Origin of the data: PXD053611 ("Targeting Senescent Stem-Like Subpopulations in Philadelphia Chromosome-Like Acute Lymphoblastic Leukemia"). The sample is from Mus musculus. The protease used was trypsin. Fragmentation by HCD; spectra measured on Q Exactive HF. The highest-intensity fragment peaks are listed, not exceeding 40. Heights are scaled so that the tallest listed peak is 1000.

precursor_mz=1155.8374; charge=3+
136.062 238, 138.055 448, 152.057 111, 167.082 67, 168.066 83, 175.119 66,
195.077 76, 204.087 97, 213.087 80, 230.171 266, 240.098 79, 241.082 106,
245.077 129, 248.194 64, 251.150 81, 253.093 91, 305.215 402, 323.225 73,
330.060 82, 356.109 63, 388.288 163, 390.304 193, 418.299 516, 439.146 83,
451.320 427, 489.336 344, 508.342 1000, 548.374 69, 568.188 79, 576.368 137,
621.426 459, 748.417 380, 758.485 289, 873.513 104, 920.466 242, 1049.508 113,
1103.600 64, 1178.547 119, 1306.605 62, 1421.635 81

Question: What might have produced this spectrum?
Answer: [+304.2071]-LASGDGDEEQDEET[+79.9663]EDEETEDHLGK[+304.2071], probable; [+304.2071]-LASGDGDEEQDEETEDEET[+79.9663]EDHLGK[+304.2071], outside chance
These differ only in where the modification sits.

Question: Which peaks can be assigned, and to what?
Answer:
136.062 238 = n/a, 138.055 448 = n/a, 152.057 111 = n/a, 167.082 67 = n/a, 168.066 83 = n/a, 175.119 66 = n/a,
195.077 76 = n/a, 204.087 97 = n/a, 213.087 80 = n/a, 230.171 266 = n/a, 240.098 79 = n/a, 241.082 106 = n/a,
245.077 129 = internal DE, 248.194 64 = n/a, 251.150 81 = internal HL, 253.093 91 = internal DH, 305.215 402 = tag ion, 323.225 73 = n/a,
330.060 82 = n/a, 356.109 63 = n/a, 388.288 163 = n/a, 390.304 193 = a1, 418.299 516 = b1, 439.146 83 = n/a,
451.320 427 = y1, 489.336 344 = b2, 508.342 1000 = y2, 548.374 69 = a3, 568.188 79 = n/a, 576.368 137 = b3,
621.426 459 = y3, 748.417 380 = b5, 758.485 289 = y4, 873.513 104 = y5, 920.466 242 = b7, 1049.508 113 = b8,
1103.600 64 = y7, 1178.547 119 = b9, 1306.605 62 = b10, 1421.635 81 = b11

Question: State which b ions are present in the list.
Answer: b1, b2, b3, b5, b7, b8, b9, b10 and b11.

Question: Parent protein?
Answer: Probable ATP-dependent RNA helicase DDX10 (Ddx10, Q80Y44), residues 574 to 598.

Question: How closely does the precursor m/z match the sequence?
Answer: The mass error is +4.1 ppm, as the calculated m/z is 1155.8326.

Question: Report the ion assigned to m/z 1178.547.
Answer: m/z 1178.547 corresponds to b9, i.e. the first 9 residues (LASGDGDEE), charge 1+.